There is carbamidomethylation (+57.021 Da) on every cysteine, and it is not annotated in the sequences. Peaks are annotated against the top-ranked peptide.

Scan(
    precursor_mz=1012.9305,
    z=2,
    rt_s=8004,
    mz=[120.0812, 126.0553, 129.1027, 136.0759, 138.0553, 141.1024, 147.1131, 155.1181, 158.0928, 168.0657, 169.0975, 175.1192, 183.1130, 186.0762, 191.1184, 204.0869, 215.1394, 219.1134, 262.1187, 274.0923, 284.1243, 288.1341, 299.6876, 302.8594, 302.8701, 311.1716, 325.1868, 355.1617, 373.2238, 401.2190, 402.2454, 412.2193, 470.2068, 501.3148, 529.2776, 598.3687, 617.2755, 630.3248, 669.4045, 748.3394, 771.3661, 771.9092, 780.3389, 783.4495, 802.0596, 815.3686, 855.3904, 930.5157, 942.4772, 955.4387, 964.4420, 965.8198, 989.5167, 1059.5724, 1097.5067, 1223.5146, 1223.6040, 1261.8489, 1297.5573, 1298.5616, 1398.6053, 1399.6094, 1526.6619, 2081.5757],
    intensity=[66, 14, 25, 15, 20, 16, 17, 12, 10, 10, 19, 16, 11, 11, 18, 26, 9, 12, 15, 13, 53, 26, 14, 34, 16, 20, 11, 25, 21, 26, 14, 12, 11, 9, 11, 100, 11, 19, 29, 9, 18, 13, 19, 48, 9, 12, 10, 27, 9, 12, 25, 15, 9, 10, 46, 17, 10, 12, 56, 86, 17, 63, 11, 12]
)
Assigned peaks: 147.1131 -> y1; 470.2068 -> y3; 617.2755 -> y4; 780.3389 -> y5; 1297.5573 -> y9; 1398.6053 -> y10; 1526.6619 -> y11; 219.1134 -> b2; 129.1027 -> y1-H2O; 288.1341 -> b3-H3PO4; 401.2190 -> b4-H3PO4; 529.2776 -> b5-H3PO4; 630.3248 -> b6-H3PO4; 191.1184 -> a2; 355.1617 -> int(PEQ); 120.0812 -> imm. F; 136.0759 -> imm. Y; 1298.5616 -> y9+i
Candidates:
  AFS(ph)IQTPEQYYFCYK, 99%
Intensity explained: 34%; Backbone bonds with an ion: 8 of 14; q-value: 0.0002; Source protein: Tyrosine-protein phosphatase non-receptor type 9 (PTPN9, P43378); Protein positions: 555-569; Organism: Homo sapiens; Order taken from the database: A1-F2, S3-I4, P7-Y10, C13-Y14

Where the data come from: Sample organism: Homo sapiens. Postmortem brain regions affected in the limbic stage of Alzheimer's disease (Braak III-IV) were compared with control brains by global proteomics, acetylation stoichiometry and phosphoproteomics. The regions are total hippocampus, CA1, entorhinal cortex and perirhinal cortex. Only 7 runs are deposited here, all from Alzheimer's disease tissue, mostly phosphoproteome runs. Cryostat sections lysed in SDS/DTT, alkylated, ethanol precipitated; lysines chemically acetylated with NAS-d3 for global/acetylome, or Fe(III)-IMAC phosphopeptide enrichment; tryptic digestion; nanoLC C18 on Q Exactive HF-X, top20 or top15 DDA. Experimental condition: material: brain tissue, entorhinal cortex; clinical group: Alzheimer's disease (Braak stage III-IV); extract: Fe(III)-IMAC phosphopeptide enrichment. Cleaved with trypsin. The fragments were produced by HCD.